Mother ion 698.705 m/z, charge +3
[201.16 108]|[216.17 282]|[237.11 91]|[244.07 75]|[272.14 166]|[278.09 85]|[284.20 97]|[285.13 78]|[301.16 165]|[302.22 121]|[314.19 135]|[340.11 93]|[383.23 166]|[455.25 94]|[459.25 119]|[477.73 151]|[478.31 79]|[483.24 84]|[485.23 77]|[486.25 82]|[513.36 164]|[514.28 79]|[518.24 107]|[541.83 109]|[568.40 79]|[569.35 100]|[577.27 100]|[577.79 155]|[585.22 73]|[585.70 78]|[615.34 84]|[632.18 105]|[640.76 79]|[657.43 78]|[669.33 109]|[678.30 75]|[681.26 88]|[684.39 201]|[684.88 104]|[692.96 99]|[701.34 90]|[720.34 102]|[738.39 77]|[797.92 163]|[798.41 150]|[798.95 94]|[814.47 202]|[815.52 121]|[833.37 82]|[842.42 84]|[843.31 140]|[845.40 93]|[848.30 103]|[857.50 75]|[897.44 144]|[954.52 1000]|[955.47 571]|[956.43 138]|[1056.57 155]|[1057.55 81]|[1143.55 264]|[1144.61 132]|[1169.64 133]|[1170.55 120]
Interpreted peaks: 284.20 [b3-H2O], 383.23 [y3], 513.36 [b5-H2O], 568.40 [b11-H2O^2], 569.35 [y5], 577.79 [b11^2], 640.76 [y12^2], 684.39 [b13^2 or b7-NH3], 692.96 [precursor-H2O^3], 701.34 [b7], 720.34 [b14^2], 797.92 [b16-H2O^2], 814.47 [b8], 815.52 [b8 isotope], 842.42 [y8], 897.44 [y17^2], 1056.57 [y10], 1057.55 [y10 isotope], 1143.55 [y11], 1144.61 [y11 isotope]
Sequence: MGIKTVAIHSDVDASSVHVK
Estimated confidence: secure, 99%
Mods: none | Chemical formula: C90H152N26O29S | Theoretical neutral mass: 2093.0939 Da | Matched intensity: 31% | Cleavages seen: 10 of 19 | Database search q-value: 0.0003 | Protein: Propionyl-CoA carboxylase alpha chain, mitochondrial (PCCA, P05165) | Taxon: Homo sapiens | Residues the ladder does not order: M1-I3, K4-A7, D13-A14, S16-V17, H18-K20

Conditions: Taxon: Homo sapiens. Sample conditions: strain: HEK293A; material: cells; genotype: co-transfected NTD-RRP1B and CTD-PP1g split TurboID; treatment: biotin labeling; time: 4 h biotin labeling; extract: streptavidin affinity purification, on-bead digestion. Digested with trypsin. The mass spectrometer used was LTQ Orbitrap, with HCD as the fragmentation method. Fragment tolerance: 0.5 m/z.